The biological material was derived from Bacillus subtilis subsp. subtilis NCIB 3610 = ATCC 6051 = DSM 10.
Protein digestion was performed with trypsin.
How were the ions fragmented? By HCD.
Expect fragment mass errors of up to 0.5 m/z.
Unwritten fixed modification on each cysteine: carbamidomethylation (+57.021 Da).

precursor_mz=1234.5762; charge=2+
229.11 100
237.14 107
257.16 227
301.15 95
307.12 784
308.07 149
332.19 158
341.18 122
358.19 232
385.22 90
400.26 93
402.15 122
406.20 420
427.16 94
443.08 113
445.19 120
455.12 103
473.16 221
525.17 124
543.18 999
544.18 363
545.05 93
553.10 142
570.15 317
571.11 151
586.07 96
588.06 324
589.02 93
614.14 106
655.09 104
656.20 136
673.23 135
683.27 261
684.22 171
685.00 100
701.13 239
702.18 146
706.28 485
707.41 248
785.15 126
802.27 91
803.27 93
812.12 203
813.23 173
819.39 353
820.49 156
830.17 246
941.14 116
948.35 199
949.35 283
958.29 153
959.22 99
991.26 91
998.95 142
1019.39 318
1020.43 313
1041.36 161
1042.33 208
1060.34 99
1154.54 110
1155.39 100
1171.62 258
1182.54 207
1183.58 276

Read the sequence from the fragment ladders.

Precursor m/z = 1234.5762, charge = 2+, neutral mass = 2467.138 Da.

y series read C-terminus first; origin at water plus a proton (19.018):
y2 307.12: +288.10 = perhaps C(+57.02) + K/Q (order unknown)
y3 406.20: +99.08 = V
y4 543.18: +136.98 = H
y5 706.28: +163.10 = Y
y6 819.39: +113.11 = L/I
y7 948.35: +128.96 = E
y8 1019.39: +71.04 = A
y9 1182.54: +163.15 = Y
What remains between the final y ion and the whole peptide (MH+)? 1285.61 = an unassigned stretch

Stepping through the b ions from the N-terminus, beginning from a proton (1.007):
b 257.16: +256.15 = perhaps K/Q + K/Q
b 358.19: +101.03 = T
b 473.16: +114.97 = D
b 588.06: +114.90 = D
b 701.13: +113.07 = L/I
b 830.17: +129.04 = E
b 958.29: +128.12 = K/Q

Given the precursor mass, the b ion at 958.29 and the y ion at 1182.54 break bonds that are 328.32 apart: an unassigned stretch

What the steps support is <256.15>TDDLE(K/Q)<328.32>YAELYHV<288.10>; they leave the rest open. Any L could be I.

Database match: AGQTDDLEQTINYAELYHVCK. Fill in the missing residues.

AGQ accounts for the 256.15 gap (calc. 256.117).
TIN accounts for the 328.32 gap (calc. 328.175).
C(+57.02)K accounts for the 288.10 gap (calc. 288.126).
Whole peptide: calculated 2467.133 Da, measured 2467.138.

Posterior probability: 99%
Peaks accounted for:
- 229.11: a3
- 257.16: b3
- 307.12: y2
- 341.18: b4-NH3
- 358.19: b4
- 406.20: y3
- 445.19: a5
- 455.12: b5-H2O
- 473.16: b5
- 525.17: y4-H2O
- 543.18: y4
- 544.18: y4 M+1
- 570.15: b6-H2O
- 588.06: b6
- 589.02: b6 M+1
- 673.23: a7
- 683.27: b7-H2O
- 701.13: b7
- 706.28: y5
- 707.41: y5 M+1
- 802.27: a8 or y6-NH3
- 819.39: y6
- 820.49: y6 M+1
- 830.17: b8
- 941.14: y15++ or b9-NH3
- 948.35: y7
- 958.29: b9
- 959.22: b9 M+1
- 1019.39: y8
- 1041.36: b10-H2O
- 1042.33: b10-NH3
- 1154.54: b11-H2O
- 1155.39: b11-H2O M+1
- 1182.54: y9